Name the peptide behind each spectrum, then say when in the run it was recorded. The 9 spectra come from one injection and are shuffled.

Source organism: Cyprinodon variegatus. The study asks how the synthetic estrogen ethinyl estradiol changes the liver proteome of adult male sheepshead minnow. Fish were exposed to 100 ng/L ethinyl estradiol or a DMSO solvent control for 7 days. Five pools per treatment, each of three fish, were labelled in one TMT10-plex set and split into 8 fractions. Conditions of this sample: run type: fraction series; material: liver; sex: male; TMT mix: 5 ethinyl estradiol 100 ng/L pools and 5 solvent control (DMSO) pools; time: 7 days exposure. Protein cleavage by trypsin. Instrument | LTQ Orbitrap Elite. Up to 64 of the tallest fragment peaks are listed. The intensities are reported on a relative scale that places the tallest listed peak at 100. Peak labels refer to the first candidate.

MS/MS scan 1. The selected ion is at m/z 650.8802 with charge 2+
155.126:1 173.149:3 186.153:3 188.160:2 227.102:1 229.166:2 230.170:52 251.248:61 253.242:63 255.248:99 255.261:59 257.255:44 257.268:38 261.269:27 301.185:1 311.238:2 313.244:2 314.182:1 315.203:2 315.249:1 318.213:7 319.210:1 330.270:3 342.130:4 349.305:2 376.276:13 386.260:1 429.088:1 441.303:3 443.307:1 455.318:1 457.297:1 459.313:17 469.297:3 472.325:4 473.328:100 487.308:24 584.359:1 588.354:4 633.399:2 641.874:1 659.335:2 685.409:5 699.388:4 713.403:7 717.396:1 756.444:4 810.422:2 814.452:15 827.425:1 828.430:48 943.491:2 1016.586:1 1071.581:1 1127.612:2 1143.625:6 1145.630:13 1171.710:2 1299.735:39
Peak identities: 230.170 is tag ion, 342.130 is PED internal, 376.276 is y1, 455.318 is y2-H2O, 459.313 is a2, 469.297 is b2-H2O, 473.328 is y2, 487.308 is b2, 584.359 is b3, 588.354 is y3, 641.874 is precursor-H2O^2, 685.409 is a4, 699.388 is y4-H2O, 713.403 is b4, 717.396 is y4, 810.422 is b5-H2O, 814.452 is y5, 828.430 is b5, 1171.710 is y6
Proposed peptide: (+42.01)-SK(+229.16)PEDPK(+229.16)
Confidence in the match: very strong
tR = 61.6 min

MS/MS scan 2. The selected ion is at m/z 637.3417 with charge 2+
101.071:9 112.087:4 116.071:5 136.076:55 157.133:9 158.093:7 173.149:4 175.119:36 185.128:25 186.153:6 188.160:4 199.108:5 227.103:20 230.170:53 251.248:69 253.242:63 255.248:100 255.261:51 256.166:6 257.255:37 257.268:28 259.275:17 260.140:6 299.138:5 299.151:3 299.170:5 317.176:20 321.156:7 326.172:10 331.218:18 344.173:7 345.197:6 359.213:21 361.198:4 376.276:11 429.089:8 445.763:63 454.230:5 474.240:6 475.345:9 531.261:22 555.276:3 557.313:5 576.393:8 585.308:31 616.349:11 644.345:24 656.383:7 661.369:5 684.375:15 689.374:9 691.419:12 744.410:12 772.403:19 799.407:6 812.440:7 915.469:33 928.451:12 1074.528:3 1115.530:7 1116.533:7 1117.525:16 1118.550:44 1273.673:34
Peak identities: 101.071 is immonium Q, 112.087 is immonium R-NH3, 158.093 is y1-NH3, 175.119 is y1, 230.170 is tag ion, 331.218 is a1, 344.173 is y2-NH3, 359.213 is b1, 361.198 is y2, 557.313 is a3, 585.308 is b3, 656.383 is a4, 684.375 is b4, 689.374 is y5, 812.440 is b5, 915.469 is y7, 1273.673 is precursor
Proposed peptide: (+229.16)-EPEVQTWR
Confidence in the match: very strong
tR = 83.0 min

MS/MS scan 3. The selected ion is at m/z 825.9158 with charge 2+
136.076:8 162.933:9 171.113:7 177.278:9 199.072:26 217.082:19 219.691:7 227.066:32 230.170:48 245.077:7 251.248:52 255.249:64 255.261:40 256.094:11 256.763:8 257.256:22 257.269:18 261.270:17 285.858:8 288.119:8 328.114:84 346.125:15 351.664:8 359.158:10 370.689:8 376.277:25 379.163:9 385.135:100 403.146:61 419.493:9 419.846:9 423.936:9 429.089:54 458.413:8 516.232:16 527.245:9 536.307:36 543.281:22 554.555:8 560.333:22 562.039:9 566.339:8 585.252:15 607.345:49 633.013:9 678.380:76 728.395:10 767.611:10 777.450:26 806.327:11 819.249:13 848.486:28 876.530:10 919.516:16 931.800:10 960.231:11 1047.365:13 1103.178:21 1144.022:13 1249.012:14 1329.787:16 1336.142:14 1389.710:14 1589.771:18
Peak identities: 171.113 is GL internal, 217.082 is a2, 227.066 is b2-H2O, 230.170 is tag ion, 245.077 is b2, 288.119 is SEA internal, 328.114 is b3-H2O, 346.125 is b3, 359.158 is SEAA internal, 376.277 is y1, 385.135 is b4-H2O, 403.146 is b4, 516.232 is b5, 536.307 is y2, 585.252 is b6-H2O, 607.345 is y3, 678.380 is y4, 777.450 is y5, 848.486 is y6, 919.516 is y7
Proposed peptide: (+42.01)-SDTGLSEAAVAAC(+57.02)K(+229.16)
Confidence in the match: very strong
tR = 116.0 min

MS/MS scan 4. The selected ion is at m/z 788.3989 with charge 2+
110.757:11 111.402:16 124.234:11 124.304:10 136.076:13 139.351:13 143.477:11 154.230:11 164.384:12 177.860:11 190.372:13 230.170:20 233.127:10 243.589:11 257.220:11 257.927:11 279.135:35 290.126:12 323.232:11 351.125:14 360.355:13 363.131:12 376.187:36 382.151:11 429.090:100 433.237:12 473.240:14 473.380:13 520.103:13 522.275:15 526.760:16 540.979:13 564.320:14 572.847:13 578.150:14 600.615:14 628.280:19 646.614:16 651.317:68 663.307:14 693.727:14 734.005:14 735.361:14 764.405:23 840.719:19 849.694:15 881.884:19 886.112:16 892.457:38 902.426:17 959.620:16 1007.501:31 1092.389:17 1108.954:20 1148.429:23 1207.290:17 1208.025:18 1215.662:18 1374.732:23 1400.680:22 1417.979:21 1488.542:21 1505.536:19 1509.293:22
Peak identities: 136.076 is immonium Y, 230.170 is tag ion, 279.135 is y2, 376.187 is y3, 473.240 is y4, 522.275 is b2, 651.317 is b3, 764.405 is b4, 892.457 is b5
Proposed peptide: (+229.16)-YEELQNPPPPY
Confidence in the match: very strong
tR = 125.2 min

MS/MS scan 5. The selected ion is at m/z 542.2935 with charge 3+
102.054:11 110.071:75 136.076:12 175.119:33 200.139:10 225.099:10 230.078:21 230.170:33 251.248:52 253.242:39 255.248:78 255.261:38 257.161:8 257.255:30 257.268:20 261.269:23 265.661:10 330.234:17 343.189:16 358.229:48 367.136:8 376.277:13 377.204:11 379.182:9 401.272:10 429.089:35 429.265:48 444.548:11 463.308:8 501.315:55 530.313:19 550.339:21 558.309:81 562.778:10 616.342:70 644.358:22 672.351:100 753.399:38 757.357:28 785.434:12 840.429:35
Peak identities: 102.054 is immonium E, 110.071 is immonium H, 175.119 is y1, 225.099 is SH internal, 230.078 is DN internal, 230.170 is tag ion, 257.161 is y2-NH3, 330.234 is a1, 358.229 is b1, 367.136 is HDN internal, 377.204 is y6^2, 401.272 is a2, 429.265 is b2, 501.315 is y4, 530.313 is a3, 558.309 is b3, 562.778 is b8^2, 616.342 is y5, 644.358 is a4, 672.351 is b4, 753.399 is y6, 785.434 is b5, 840.429 is y7
Proposed peptide: (+229.16)-QAENLSHDNLVR
Confidence in the match: very strong
tR = 61.9 min

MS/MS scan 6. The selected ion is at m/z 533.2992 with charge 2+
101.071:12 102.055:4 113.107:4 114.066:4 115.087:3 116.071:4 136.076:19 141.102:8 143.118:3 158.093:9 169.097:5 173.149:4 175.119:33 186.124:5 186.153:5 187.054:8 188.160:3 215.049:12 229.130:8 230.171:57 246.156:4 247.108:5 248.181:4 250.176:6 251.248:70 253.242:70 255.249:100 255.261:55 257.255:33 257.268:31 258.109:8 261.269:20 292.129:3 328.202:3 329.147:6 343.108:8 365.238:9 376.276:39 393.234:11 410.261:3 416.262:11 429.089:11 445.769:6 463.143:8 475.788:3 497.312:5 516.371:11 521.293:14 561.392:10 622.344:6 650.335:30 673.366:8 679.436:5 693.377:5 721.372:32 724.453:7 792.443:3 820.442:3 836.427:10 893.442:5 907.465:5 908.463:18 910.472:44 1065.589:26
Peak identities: 101.071 is immonium Q, 102.055 is immonium E, 136.076 is immonium Y, 158.093 is y1-NH3, 175.119 is y1, 229.130 is y2-NH3, 230.171 is tag ion, 246.156 is y2, 328.202 is y3-NH3, 329.147 is QEA internal, 365.238 is a1, 393.234 is b1, 416.262 is y4, 521.293 is b2, 622.344 is a3, 650.335 is b3, 673.366 is y6, 693.377 is a4, 721.372 is b4, 792.443 is a5, 820.442 is b5, 1065.589 is precursor
Proposed peptide: (+229.16)-YQEAVAR
Confidence in the match: very strong
tR = 55.0 min

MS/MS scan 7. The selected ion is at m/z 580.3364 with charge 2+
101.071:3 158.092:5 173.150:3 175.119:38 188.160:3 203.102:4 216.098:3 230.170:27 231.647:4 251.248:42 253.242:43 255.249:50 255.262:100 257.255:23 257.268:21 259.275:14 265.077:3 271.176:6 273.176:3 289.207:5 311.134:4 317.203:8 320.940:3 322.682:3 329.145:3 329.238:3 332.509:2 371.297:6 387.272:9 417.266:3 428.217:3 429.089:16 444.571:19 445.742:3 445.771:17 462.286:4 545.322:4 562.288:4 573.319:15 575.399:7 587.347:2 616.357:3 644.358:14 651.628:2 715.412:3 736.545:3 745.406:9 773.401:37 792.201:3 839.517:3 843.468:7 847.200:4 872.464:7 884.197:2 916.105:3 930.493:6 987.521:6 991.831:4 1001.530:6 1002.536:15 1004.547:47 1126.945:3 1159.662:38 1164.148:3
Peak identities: 101.071 is immonium Q, 158.092 is y1-NH3, 175.119 is y1, 230.170 is tag ion, 271.176 is y2-NH3, 289.207 is a1, 311.134 is QAE-H2O internal, 317.203 is b1, 329.145 is QAE internal, 387.272 is y3, 417.266 is a2, 428.217 is QAEV internal, 545.322 is a3, 573.319 is b3, 587.347 is y5, 644.358 is b4, 715.412 is y6, 745.406 is a5, 773.401 is b5, 843.468 is y7, 872.464 is b6, 1159.662 is precursor
Proposed peptide: (+229.16)-SQQAEVLR
Confidence in the match: very strong
tR = 55.5 min

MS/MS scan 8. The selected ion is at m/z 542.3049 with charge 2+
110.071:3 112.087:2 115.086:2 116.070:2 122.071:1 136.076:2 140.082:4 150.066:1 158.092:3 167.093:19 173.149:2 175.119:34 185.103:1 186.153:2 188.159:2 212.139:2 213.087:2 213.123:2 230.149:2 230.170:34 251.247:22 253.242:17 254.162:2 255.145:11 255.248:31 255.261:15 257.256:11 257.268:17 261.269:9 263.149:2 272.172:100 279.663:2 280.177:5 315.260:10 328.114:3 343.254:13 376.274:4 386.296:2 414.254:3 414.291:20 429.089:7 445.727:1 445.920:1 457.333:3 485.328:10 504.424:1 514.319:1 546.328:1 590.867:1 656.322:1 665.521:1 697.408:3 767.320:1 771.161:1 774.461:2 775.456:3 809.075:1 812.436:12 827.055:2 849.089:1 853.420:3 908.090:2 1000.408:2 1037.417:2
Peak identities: 112.087 is immonium R-NH3, 158.092 is y1-NH3, 175.119 is y1, 213.087 is PD internal, 230.170 is tag ion, 254.162 is y2-H2O, 255.145 is y2-NH3, 272.172 is y2, 315.260 is a1, 328.114 is PDD internal, 343.254 is b1, 386.296 is a2, 414.291 is b2, 457.333 is a3, 485.328 is b3, 697.408 is b5, 812.436 is b6
Proposed peptide: (+229.16)-IAAPDDPR
Confidence in the match: very strong
tR = 68.4 min

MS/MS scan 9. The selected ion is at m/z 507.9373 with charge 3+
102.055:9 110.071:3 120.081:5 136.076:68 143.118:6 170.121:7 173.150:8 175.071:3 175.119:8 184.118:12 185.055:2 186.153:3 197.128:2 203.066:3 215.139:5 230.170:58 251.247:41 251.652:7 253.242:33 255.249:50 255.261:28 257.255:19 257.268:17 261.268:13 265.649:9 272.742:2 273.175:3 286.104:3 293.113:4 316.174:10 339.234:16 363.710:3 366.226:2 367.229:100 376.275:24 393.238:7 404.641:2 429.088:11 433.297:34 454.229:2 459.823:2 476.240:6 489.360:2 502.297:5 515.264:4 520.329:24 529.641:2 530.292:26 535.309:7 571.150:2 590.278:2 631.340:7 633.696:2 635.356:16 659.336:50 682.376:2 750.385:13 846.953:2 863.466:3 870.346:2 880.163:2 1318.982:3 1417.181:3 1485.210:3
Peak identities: 102.055 is immonium E, 110.071 is immonium H, 136.076 is immonium Y, 175.071 is DS-CO internal, 184.118 is b1^2, 185.055 is DS-H2O internal, 203.066 is DS internal, 230.170 is tag ion, 265.649 is b2^2, 293.113 is YE internal, 339.234 is a1, 367.229 is b1, 376.275 is y1, 433.297 is y2, 502.297 is a2, 520.329 is y3, 530.292 is b2, 631.340 is a3, 635.356 is y4, 659.336 is b3, 750.385 is y5, 863.466 is y6
Proposed peptide: (+229.16)-HYELDDSGK(+229.16)
Confidence in the match: very strong
tR = 70.1 min